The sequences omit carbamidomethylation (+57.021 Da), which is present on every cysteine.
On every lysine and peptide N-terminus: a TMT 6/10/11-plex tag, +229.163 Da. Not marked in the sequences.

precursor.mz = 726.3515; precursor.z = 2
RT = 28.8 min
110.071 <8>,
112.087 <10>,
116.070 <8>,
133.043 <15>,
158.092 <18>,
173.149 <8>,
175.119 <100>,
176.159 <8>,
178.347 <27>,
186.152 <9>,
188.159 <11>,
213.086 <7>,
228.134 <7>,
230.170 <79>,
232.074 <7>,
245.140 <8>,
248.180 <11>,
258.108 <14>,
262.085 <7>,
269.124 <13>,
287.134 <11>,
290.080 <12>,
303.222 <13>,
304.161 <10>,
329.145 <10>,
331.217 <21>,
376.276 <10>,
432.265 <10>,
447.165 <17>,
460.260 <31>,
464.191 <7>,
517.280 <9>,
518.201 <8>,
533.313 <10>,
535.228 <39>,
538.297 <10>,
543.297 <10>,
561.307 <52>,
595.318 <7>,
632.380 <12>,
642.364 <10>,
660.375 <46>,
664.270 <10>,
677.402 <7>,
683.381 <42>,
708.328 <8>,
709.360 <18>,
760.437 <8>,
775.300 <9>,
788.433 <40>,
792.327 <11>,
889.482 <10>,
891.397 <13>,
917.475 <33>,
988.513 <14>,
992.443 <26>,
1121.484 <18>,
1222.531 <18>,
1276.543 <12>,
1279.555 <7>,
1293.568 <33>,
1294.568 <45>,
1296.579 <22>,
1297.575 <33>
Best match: TETVQEACER [very strong, 99%]
PTMs: only the fixed ones
Chemical formula: C55[13C]4H99N16[15N]O23S
Monoisotopic mass: 1450.6925 Da
Bond coverage: 9 of 9
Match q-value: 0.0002
Order not shown by the fragments: none
Fragment ions:
110.071 <8> = ?,
112.087 <10> = imm(R-NH3),
116.070 <8> = ?,
133.043 <15> = imm(C(cam)),
158.092 <18> = y1-NH3,
173.149 <8> = ?,
175.119 <100> = y1,
176.159 <8> = ?,
178.347 <27> = ?,
186.152 <9> = ?,
188.159 <11> = ?,
213.086 <7> = ?,
228.134 <7> = int VQ,
230.170 <79> = intact tag,
232.074 <7> = int AC,
245.140 <8> = ?,
248.180 <11> = ?,
258.108 <14> = int QE,
262.085 <7> = int CE-CO,
269.124 <13> = ?,
287.134 <11> = y2-NH3,
290.080 <12> = int CE,
303.222 <13> = a1,
304.161 <10> = y2,
329.145 <10> = int QEA,
331.217 <21> = b1,
376.276 <10> = ?,
432.265 <10> = a2,
447.165 <17> = y3-NH3,
460.260 <31> = b2,
464.191 <7> = y3,
517.280 <9> = ?,
518.201 <8> = y4-NH3,
533.313 <10> = a3,
535.228 <39> = y4,
538.297 <10> = ?,
543.297 <10> = b3-H2O,
561.307 <52> = b3,
595.318 <7> = ?,
632.380 <12> = a4,
642.364 <10> = b4-H2O,
660.375 <46> = b4,
664.270 <10> = y5,
677.402 <7> = ?,
683.381 <42> = ?,
708.328 <8> = ?,
709.360 <18> = ?,
760.437 <8> = a5,
775.300 <9> = y6-NH3,
788.433 <40> = b5,
792.327 <11> = y6,
889.482 <10> = a6,
891.397 <13> = y7,
917.475 <33> = b6,
988.513 <14> = b7,
992.443 <26> = y8,
1121.484 <18> = y9,
1222.531 <18> = ?,
1276.543 <12> = ?,
1279.555 <7> = ?,
1293.568 <33> = ?,
1294.568 <45> = ?,
1296.579 <22> = ?,
1297.575 <33> = ?

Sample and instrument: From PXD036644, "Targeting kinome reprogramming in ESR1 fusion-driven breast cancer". Organisms in this study: Homo sapiens and Mus musculus. Sample conditions: material: patient-derived xenograft tumor; clinical group: ER-positive breast cancer; fraction: 04. For digestion, trypsin was used. Fragment spectra were generated by HCD and measured on LTQ Orbitrap.